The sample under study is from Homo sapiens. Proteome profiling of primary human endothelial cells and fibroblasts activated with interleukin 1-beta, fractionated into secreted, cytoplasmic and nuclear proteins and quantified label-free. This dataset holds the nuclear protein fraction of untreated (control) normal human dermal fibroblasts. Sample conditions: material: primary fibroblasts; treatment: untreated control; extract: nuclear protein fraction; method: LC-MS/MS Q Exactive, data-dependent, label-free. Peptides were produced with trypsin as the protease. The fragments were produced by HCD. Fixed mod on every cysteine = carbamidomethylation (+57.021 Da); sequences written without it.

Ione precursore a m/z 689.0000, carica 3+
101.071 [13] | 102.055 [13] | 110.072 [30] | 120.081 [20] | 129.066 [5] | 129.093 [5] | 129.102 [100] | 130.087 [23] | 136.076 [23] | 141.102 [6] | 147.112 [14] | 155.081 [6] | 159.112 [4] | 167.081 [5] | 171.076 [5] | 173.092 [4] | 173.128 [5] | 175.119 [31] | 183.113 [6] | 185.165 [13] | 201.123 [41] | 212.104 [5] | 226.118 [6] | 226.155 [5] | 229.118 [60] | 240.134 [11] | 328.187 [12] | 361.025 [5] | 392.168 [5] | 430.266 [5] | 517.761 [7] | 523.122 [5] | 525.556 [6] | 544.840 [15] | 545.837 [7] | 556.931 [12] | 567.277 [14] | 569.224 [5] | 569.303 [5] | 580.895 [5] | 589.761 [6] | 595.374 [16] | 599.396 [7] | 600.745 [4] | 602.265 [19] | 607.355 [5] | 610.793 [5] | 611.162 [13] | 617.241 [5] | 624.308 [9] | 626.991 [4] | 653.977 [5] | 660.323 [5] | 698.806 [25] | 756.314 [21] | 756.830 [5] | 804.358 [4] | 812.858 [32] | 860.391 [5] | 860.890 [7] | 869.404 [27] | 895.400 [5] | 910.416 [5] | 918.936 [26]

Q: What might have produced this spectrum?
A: VEVILDCSDRQKTEGCR
Reliability: 99%

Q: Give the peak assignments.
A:
  101.071 Imm-Q
  102.055 Imm-E
  175.119 y1
  201.123 a2
  229.118 b2
  328.187 b3
  392.168 y3
  517.761 y8^2
  698.806 y11^2
  756.314 y12^2
  812.858 y13^2
  860.890 y14-NH3^2
  869.404 y14^2
  910.416 y15-NH3^2
  918.936 y15^2

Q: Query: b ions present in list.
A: b2 and b3.

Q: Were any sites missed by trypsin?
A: missed=2; after R10 and K12.

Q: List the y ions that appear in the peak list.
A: y1, y3, y8, y11, y12, y13, y14 and y15.

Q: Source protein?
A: Synaptopodin-2 (SYNPO2, Q9UMS6), residues 284 to 300.